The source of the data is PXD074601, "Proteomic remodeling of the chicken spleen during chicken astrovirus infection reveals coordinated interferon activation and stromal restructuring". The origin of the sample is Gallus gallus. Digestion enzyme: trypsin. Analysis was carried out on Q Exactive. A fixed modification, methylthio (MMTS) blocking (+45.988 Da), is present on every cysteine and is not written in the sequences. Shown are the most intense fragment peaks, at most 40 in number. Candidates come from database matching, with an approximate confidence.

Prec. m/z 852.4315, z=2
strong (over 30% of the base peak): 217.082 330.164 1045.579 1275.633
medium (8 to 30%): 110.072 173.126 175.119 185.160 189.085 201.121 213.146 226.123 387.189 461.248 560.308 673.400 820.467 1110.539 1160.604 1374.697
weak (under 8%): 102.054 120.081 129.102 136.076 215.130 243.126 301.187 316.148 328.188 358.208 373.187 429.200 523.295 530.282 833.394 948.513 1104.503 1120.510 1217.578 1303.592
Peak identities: y10 = 1045.579, b2 = 217.082, b3 = 330.164, y12 = 1275.633, y5 = 461.248, y11 = 1160.604, y7 = 673.400, y8 = 820.467, y13 = 1374.697, a2 = 189.085, y1 = 175.119, immonium F = 120.081, y10++ = 523.295, int LVD = 328.188, immonium E = 102.054, int PQF = 373.187
Interpretation: SELVDDPQFIVGGATR (prob. 99%)
PTMs: none
Calculated mass: 1702.8526 Da
Precursor mass error: -2.4 ppm
Bond coverage: 9 of 15
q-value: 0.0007
Measured neutral mass: 1702.848 Da
Order taken from the database: S1-E2, P7-Q8, I10-V11, G12-T15